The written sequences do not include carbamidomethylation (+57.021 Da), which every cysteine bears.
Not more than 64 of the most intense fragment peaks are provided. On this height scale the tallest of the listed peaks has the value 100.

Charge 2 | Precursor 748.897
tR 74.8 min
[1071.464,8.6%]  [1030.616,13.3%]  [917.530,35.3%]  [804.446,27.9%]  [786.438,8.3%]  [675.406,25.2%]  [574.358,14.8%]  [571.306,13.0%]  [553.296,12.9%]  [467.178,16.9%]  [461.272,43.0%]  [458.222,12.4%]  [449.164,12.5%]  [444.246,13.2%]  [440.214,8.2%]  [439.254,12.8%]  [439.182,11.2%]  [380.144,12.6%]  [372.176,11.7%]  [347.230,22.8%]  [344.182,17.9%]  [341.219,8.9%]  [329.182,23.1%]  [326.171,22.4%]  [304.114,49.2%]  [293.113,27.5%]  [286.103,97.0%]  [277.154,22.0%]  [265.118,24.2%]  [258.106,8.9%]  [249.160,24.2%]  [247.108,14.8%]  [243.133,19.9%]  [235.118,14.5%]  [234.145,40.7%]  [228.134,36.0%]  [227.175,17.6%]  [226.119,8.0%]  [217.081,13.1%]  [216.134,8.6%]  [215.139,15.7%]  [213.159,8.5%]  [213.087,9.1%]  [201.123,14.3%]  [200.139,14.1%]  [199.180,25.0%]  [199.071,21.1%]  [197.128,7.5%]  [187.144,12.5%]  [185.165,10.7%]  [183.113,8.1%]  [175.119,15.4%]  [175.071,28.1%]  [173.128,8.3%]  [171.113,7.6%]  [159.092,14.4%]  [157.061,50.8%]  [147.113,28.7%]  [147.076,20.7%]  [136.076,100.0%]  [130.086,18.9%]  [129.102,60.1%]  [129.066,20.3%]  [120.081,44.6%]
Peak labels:
* 147.113 = y1 +K
* 234.145 = y2 +S
* 347.230 = y3 +L
* 461.272 = y4 +N
* 574.358 = y5 +I
* 675.406 = y6 +T
* 804.446 = y7 +E
* 917.530 = y8 +L
* 1030.616 = y9 +L
* 175.071 = b2 +SS
* 304.114 = b3 +E
* 467.178 = b4 +Y
* 129.102 = y1-H2O
* 130.086 = y1-NH3
* 216.134 = y2-H2O
* 444.246 = y4-NH3
* 786.438 = y7-H2O
* 157.061 = b2-H2O
* 286.103 = b3-H2O
* 449.164 = b4-H2O
* 147.076 = a2
* 439.182 = a4
* 173.128 = LS-CO internal
* 183.113 = LS-H2O internal
* 187.144 = TI-CO internal
* 197.128 = TI-H2O internal
* 199.071 = SE-H2O internal
* 199.180 = LL-CO internal
* 200.139 = IN-CO internal
* 201.123 = LS internal
* 215.139 = TI internal
* 217.081 = SE internal
* 227.175 = LL internal
* 228.134 = IN internal
* 243.133 = LE internal
* 249.160 = YL-CO internal
* 265.118 = EY-CO internal
* 277.154 = YL internal
* 293.113 = EY internal
* 326.171 = LET-H2O internal
* 329.182 = TIN internal
* 341.219 = INL internal
* 344.182 = LET internal
* 380.144 = SEY internal
* 458.222 = ETIN internal
* 136.076 = imm(Y)
Candidate sequences:
* SSEYLLETINLSK, 99%
Mods: none
Share of listed intensity explained: 83%
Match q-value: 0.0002
Protein match: Oligopeptide/dipeptide ABC transporter, ATP-binding protein (TDE_1271, Q73N84)
Organism: Treponema denticola
Residues whose order the peaks leave open: none

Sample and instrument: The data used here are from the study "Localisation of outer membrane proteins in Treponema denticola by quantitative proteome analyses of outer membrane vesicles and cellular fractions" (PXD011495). Material from Treponema denticola ATCC 35405 was analysed. The sample: strain: ATCC 35405. Digestion of the proteins employed trypsin. Recorded on Q Exactive.